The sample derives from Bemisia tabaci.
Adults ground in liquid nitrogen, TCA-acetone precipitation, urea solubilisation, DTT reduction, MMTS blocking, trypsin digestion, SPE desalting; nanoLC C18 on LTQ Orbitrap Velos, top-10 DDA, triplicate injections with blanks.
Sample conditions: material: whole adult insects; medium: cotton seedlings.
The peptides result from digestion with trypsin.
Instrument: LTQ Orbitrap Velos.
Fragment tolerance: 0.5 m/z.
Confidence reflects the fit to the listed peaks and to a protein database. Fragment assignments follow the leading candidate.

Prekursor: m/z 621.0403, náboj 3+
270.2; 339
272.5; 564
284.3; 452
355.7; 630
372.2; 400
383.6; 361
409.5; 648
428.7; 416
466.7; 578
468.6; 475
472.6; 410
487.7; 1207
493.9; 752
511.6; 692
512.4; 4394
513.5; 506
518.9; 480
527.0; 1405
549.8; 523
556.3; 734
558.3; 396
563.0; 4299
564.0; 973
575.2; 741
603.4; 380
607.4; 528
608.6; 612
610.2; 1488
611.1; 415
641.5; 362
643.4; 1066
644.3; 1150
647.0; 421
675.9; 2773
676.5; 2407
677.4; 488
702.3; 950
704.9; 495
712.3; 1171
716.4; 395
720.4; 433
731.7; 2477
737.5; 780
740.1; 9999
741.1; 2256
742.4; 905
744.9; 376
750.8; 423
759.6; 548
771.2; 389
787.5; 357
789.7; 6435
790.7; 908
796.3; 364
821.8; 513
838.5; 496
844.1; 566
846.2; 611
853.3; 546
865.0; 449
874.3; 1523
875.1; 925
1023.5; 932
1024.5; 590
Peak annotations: 556.3 y4+, 643.4 y5+, 742.4 y6+, 1023.5 y9+, 512.4 y9++, 563.0 y10++, 675.9 y12++, 740.1 y13++, 789.7 y14++, 527.0 y14+++, 846.2 y15++, 874.3 y16++, 284.3 b3+, 737.5 b7+, 838.5 b8+, 844.1 b16++, 607.4 b6-NH3+, 610.2 b12++ or y11-H2O++, 1024.5 y9+ iso1
Candidate peptides:
* LGIVQLLTPAIVSFHPR [0.99]
Elemental formula: C88H145N23O21 | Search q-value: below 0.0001 | Protein match: RCC1-like domain-containing protein (BEMITA_LOCUS8059, A0A9P0G296) | Organism: Bemisia tabaci | Stretches of unproven order: P9-I11, F14-P16